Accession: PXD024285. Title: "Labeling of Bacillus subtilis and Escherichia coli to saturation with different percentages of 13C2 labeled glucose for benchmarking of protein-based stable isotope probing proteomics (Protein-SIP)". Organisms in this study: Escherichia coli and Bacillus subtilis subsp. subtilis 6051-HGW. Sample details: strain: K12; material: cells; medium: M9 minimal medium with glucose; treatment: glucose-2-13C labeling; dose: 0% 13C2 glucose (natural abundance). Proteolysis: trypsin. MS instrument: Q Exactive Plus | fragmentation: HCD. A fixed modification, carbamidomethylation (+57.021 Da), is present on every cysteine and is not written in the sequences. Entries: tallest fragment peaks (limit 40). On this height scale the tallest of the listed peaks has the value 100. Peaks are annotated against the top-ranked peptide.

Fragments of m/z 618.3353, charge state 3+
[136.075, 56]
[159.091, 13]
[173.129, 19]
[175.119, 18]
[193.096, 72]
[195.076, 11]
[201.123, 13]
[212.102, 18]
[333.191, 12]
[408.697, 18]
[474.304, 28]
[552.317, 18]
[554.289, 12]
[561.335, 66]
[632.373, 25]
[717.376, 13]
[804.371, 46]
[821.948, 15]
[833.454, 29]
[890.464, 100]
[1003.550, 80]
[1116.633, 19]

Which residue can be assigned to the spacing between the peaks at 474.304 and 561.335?
The observed gap, 87.031, agrees with the residue mass of serine (S), 87.032.

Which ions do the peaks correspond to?
175.119 y1, 474.304 y4, 561.335 y5, 632.373 y6, 833.454 y8, 890.464 y9, 1003.550 y10, 1116.633 y11, 212.102 b2, 554.289 b11++, 195.076 b2-NH3, 173.129 internal SI-CO, 201.123 internal SI

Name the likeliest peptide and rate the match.
NPSISTHLLGSNASSVIR
Match probability: 0.99